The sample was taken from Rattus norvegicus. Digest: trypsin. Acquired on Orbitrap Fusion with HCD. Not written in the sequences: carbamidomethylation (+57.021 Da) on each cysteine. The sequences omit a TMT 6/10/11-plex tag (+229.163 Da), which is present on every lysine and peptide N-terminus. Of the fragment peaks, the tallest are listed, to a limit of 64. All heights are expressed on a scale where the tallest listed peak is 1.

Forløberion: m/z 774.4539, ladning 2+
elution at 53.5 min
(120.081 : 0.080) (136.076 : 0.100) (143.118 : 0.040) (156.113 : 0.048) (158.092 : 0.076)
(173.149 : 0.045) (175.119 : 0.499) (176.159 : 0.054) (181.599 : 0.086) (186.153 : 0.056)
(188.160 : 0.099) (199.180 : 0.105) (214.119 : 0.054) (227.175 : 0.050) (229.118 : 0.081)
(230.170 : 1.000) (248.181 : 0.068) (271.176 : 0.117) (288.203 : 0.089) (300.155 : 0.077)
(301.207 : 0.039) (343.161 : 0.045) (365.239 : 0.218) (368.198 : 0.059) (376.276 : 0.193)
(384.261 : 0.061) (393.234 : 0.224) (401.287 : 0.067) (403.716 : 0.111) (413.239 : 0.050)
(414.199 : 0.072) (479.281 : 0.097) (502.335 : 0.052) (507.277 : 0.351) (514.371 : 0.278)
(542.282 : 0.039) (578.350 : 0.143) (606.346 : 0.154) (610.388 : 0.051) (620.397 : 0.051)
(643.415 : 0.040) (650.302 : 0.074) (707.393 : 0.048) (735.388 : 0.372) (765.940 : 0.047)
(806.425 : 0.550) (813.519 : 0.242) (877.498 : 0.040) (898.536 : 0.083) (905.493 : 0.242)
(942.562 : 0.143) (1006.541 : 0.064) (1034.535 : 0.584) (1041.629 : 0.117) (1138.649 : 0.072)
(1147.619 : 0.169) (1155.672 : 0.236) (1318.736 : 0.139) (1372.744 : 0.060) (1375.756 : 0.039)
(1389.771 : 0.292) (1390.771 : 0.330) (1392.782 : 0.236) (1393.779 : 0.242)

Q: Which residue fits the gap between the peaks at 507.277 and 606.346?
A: The gap comes to 99.069. The residue that fits is valine (V), residue mass 99.068.

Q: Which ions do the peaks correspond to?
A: 136.08 = imm(Y), 158.09 = y1-NH3, 175.12 = y1, 199.18 = int(LL-CO), 214.12 = int(NV), 227.18 = int(LL), 229.12 = int(VE), 230.17 = tag ion, 271.18 = y2-NH3, 288.20 = y2, 300.16 = int(VEA), 343.16 = int(NVE), 365.24 = a1, 384.26 = y3-NH3, 393.23 = b1, 401.29 = y3, 413.24 = int(AVEL), 414.20 = int(NVEA), 479.28 = a2, 507.28 = b2, 514.37 = y4, 606.35 = b3, 643.42 = y5, 707.39 = a4, 735.39 = b4, 765.94 = precursor-NH3++, 806.43 = b5, 813.52 = y7, 877.50 = a6, 905.49 = b6, 942.56 = y8, 1006.54 = a7, 1034.54 = b7, 1041.63 = y9, 1138.65 = y10-NH3, 1147.62 = b8, 1155.67 = y10

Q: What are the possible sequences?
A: YNVEAVELLIR
Assignment confidence: secure

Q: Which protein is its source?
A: CCR4-NOT transcription complex, subunit 1 (Cnot1, G3V7M0), residues 1723 to 1733.

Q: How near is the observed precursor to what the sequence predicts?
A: The computed m/z is 774.4534; the error is therefore +0.7 ppm.

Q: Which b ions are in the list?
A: b1, b2, b3, b4, b5, b6, b7 and b8.